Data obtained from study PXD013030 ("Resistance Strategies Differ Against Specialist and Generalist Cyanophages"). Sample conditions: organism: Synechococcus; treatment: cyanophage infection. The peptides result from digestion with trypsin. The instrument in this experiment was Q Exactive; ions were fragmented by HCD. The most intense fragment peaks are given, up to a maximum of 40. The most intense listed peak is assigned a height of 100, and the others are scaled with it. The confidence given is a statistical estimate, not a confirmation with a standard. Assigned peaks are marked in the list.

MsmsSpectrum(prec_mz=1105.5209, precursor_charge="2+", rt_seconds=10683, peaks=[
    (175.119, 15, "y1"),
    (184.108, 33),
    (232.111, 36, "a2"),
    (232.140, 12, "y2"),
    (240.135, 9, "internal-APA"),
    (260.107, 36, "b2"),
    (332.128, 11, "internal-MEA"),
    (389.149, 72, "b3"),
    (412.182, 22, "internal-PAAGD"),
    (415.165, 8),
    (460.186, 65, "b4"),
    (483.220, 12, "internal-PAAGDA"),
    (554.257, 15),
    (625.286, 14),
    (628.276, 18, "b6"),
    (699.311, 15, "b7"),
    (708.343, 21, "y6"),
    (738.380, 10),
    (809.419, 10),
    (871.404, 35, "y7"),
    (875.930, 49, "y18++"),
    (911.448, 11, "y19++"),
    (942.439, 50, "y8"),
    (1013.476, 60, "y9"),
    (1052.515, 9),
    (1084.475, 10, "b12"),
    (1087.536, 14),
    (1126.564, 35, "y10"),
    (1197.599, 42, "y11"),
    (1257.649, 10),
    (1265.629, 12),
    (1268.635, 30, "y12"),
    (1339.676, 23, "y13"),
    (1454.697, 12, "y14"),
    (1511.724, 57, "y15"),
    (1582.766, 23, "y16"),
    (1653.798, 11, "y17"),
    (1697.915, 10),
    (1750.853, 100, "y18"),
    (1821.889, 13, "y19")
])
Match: (cam)-AMEAPAAGDAAALAAYNNTFGR
Reliability: 0.70
Other contenders: another sequence or form - 0.30